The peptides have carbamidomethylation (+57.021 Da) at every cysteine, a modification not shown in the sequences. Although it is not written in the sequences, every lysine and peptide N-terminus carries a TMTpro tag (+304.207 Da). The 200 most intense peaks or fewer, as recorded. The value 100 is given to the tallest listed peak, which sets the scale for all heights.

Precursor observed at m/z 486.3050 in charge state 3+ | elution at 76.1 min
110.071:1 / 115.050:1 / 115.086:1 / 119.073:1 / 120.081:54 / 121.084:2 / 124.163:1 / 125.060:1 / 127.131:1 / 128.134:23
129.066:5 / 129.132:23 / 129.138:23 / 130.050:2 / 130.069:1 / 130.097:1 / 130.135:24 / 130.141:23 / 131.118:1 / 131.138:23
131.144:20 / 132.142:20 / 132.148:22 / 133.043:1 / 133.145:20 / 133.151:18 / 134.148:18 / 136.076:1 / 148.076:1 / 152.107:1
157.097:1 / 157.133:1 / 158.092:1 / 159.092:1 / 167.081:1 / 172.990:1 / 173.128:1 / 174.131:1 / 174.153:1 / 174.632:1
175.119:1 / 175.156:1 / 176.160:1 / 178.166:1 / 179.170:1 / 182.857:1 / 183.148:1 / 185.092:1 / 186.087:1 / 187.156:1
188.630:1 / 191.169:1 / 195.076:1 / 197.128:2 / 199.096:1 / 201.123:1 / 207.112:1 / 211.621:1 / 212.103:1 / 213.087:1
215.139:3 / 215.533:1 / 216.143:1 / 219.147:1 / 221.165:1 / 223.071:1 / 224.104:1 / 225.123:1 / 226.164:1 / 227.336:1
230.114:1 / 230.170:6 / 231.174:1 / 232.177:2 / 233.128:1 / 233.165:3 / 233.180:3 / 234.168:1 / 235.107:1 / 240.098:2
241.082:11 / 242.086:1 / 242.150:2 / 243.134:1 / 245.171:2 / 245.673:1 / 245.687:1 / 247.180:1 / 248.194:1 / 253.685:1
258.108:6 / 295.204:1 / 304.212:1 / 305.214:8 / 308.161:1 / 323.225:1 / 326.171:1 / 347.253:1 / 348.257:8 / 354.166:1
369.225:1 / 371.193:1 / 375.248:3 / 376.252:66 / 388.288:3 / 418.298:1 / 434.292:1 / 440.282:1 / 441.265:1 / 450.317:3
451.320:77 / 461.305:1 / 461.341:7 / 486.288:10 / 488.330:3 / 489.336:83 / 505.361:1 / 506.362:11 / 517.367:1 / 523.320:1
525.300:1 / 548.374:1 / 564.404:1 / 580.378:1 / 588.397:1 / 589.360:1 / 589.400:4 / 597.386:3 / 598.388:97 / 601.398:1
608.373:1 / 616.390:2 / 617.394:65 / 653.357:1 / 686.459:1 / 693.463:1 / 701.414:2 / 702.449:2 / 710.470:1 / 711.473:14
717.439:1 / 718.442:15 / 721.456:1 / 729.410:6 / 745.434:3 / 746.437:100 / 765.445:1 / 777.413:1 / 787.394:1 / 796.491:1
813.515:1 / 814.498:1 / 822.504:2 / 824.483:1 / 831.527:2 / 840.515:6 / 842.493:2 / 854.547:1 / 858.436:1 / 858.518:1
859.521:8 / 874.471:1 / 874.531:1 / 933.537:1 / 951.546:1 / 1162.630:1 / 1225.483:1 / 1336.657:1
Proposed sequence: AIQELFK, 99%
Precursor mass error: -1.0 ppm | Explained intensity: 88% | Bond coverage: 6 of 6 | Precursor neutral mass: 1455.893 Da | Peptide ends: one end was not made by the enzyme
Ions assigned: b4 746.437, y2 598.388, b2 489.336, y1 451.320, b1 376.252, b3 617.394, imm. F 120.081, reporter ion 130.135, reporter ion 130.141, reporter ion 129.138, reporter ion 128.134, reporter ion 129.132, reporter ion 131.138, reporter ion 132.148, reporter ion 132.142, reporter ion 131.144, reporter ion 133.145, reporter ion 133.151, reporter ion 134.148, a4 718.442, y3 711.473, intact tag 305.214, b5 859.521, a1 348.257, a2 461.341, y4 840.515, internal QE 258.108, b4-NH3 729.410, a3 589.400, internal EL-CO 215.139, imm. F isotope 121.084, y4-H2O 822.504, a5 831.527, internal QE-H2O 240.098, internal IQ 242.150, b5-NH3 842.493, internal QE-CO 230.114, internal IQE 371.193, internal EL 243.134, y2-H2O 580.378, internal EL-H2O 225.123, y1-NH3 434.292, y5-NH3 951.546, y3-H2O 693.463, internal EL-CO isotope 216.143, reporter ion 127.131, y1++ 226.164

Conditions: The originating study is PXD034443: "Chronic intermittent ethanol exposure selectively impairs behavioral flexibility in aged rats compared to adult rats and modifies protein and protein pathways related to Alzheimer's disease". Sampled organism(s): Rattus norvegicus. Conditions of this sample: material: hippocampus; time: aged (70 weeks old at start); tmt mix: ethanol gavage and water gavage rats; fraction: 13. Protease: trypsin. The instrument used was Q Exactive HF.